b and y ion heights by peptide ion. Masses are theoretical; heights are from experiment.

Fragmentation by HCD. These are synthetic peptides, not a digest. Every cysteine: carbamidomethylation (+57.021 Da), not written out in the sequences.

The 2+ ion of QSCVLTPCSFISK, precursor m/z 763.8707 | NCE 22
- 147.113;3% "y1"
- 216.098;6% "b2"
- 234.145;9% "y2"
- 347.229;2% "y3"
- 376.129;6% "b3"
- 475.197;16% "b4"
- 588.281;14% "b5"
- 656.325;10% "y11(2+)"
- 689.329;14% "b6"
- 838.413;100% "y7"
- 939.460;74% "y8"
- 1052.544;50% "y9"
- 1151.613;15% "y10"
- 1311.644;13% "y11"

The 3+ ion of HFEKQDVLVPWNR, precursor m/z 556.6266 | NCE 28
- 175.119;2% "y1"
- 285.135;5% "b2"
- 286.651;23% "y4(2+)"
- 289.162;1% "y2"
- 335.669;1% "b5(2+)"
- 336.185;3% "y5(2+)"
- 393.182;12% "b6(2+)"
- 414.177;4% "b3"
- 442.717;19% "b7(2+)"
- 475.241;4% "y3"
- 499.259;20% "b8(2+)"
- 542.272;3% "b4"
- 548.793;15% "b9(2+)"
- 572.294;100% "y4"
- 597.319;1% "b10(2+)"
- 627.851;1% "y10(2+)"
- 670.331;2% "b5"
- 671.362;21% "y5"
- 690.359;1% "b11(2+)"
- 692.373;1% "y11(2+)"
- 747.380;1% "b12(2+)"
- 765.907;2% "y12(2+)"
- 784.446;19% "y6"
- 883.515;3% "y7"
- 997.510;4% "b8"
- 998.542;4% "y8"
- 1096.579;3% "b9"
- 1126.600;1% "y9"

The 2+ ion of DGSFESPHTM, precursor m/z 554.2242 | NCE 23
- 150.058;18% "y1"
- 173.056;19% "b2"
- 251.106;4% "y2"
- 260.088;57% "b3"
- 388.165;25% "y3"
- 407.156;9% "b4"
- 424.684;22% "y7(2+)"
- 468.200;25% "y8(2+)"
- 485.218;37% "y4"
- 496.711;3% "y9(2+)"
- 536.199;40% "b5"
- 572.250;92% "y5"
- 623.231;6% "b6"
- 701.292;100% "y6"
- 848.361;70% "y7"
- 935.393;11% "y8"

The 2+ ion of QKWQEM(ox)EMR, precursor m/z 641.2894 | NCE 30
- 175.119;29% "y1"
- 306.159;35% "y2"
- 435.202;9% "y3"
- 443.240;30% "b3"
- 513.213;8% "y7(2+)"
- 577.260;32% "y8(2+)"
- 582.237;11% "y4"
- 711.280;52% "y5"
- 839.339;59% "y6"
- 1025.418;100% "y7"

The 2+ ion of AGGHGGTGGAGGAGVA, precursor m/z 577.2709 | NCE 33
- 129.066;3% "b2"
- 186.087;6% "b3"
- 189.123;12% "y2"
- 246.145;4% "y3"
- 317.182;1% "y4"
- 323.146;4% "b4"
- 362.162;3% "b10(2+)"
- 374.203;1% "y5"
- 380.168;4% "b5"
- 390.673;13% "b11(2+)"
- 419.184;57% "b12(2+)"
- 431.225;1% "y6"
- 437.189;3% "b6"
- 454.702;34% "b13(2+)"
- 483.213;31% "b14(2+)"
- 532.747;1% "b15(2+)"
- 538.237;5% "b7"
- 595.258;4% "b8"
- 652.280;8% "b9"
- 723.317;17% "b10"
- 780.338;11% "b11"
- 837.360;31% "b12"
- 908.397;24% "b13"
- 965.418;100% "b14"
- 1064.487;1% "b15"

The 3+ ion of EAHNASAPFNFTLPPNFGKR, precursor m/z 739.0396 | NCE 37
- 175.119;12% "y1"
- 262.117;5% "b5(2+)"
- 338.146;12% "b3"
- 341.151;2% "b7(2+)"
- 359.703;10% "y6(2+)"
- 360.235;3% "y3"
- 389.678;4% "b8(2+)"
- 408.230;30% "y7(2+)"
- 452.189;8% "b4"
- 463.212;6% "b9(2+)"
- 507.304;3% "y4"
- 523.226;13% "b5"
- 593.767;3% "b11(2+)"
- 610.258;10% "b6"
- 621.347;6% "y5"
- 681.295;34% "b7"
- 718.399;31% "y6"
- 815.452;100% "y7"
- 925.416;8% "b9"
- 928.536;16% "y8"
- 1029.584;14% "y9"
- 1039.459;9% "b10"
- 1176.652;4% "y10"

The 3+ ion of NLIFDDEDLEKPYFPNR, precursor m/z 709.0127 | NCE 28
- 175.119;2% "y1"
- 228.134;37% "b2"
- 289.162;1% "y2"
- 341.218;22% "b3"
- 386.215;14% "y3"
- 397.203;1% "y6(2+)"
- 461.251;3% "y7(2+)"
- 488.287;1% "b4"
- 525.772;1% "y8(2+)"
- 533.283;5% "y4"
- 582.314;3% "y9(2+)"
- 639.828;3% "y10(2+)"
- 696.346;2% "y5"
- 704.349;7% "y11(2+)"
- 761.862;13% "y12(2+)"
- 793.399;51% "y6"
- 819.376;24% "y13(2+)"
- 892.910;100% "y14(2+)"
- 921.494;12% "y7"
- 949.452;65% "y15(2+)"
- 1005.994;1% "y16(2+)"
- 1050.537;7% "y8"
- 1163.621;3% "y9"
- 1278.648;3% "y10"
- 1407.690;1% "y11"
- 1522.717;1% "y12"
- 1637.744;1% "y13"

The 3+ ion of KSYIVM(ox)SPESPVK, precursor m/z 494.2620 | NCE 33
- 147.113;26% "y1"
- 172.121;1% "y3(2+)"
- 216.134;5% "b2"
- 246.181;5% "y2"
- 296.179;5% "b5(2+)"
- 328.684;45% "y6(2+)"
- 343.234;40% "y3"
- 369.696;12% "b6(2+)"
- 372.200;5% "y7(2+)"
- 379.198;9% "b3"
- 413.212;1% "b7(2+)"
- 430.266;43% "y4"
- 445.718;2% "y8(2+)"
- 492.282;66% "b4"
- 495.252;1% "y9(2+)"
- 559.309;21% "y5"
- 591.350;100% "b5"
- 633.326;1% "y11(2+)"
- 656.361;98% "y6"
- 738.385;10% "b6"
- 743.393;62% "y7"
- 825.417;5% "b7"
- 890.429;11% "y8"
- 989.497;1% "y9"

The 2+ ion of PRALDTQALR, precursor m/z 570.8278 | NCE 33
- 175.119;82% "y1"
- 254.161;22% "b2"
- 288.203;6% "y2"
- 391.711;12% "b7(2+)"
- 427.230;7% "b8(2+)"
- 487.299;4% "y4"
- 522.301;13% "y9(2+)"
- 553.309;95% "b5"
- 588.346;100% "y5"
- 654.357;7% "b6"
- 703.373;15% "y6"
- 782.416;14% "b7"
- 816.457;16% "y7"
- 853.453;21% "b8"
- 887.495;43% "y8"
- 966.537;17% "b9"

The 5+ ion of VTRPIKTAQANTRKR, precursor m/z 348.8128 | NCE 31
- 175.119;26% "y1"
- 280.685;3% "y4(2+)"
- 303.214;5% "y2"
- 315.518;2% "y8(3+)"
- 337.706;8% "y5(2+)"
- 373.225;25% "y6(2+)"
- 391.899;2% "y10(3+)"
- 437.254;41% "y7(2+)"
- 461.944;3% "y12(3+)"
- 472.773;87% "y8(2+)"
- 523.297;100% "y9(2+)"
- 587.344;14% "y10(2+)"
- 643.886;4% "y11(2+)"
- 692.413;2% "y12(2+)"
- 745.443;2% "y6"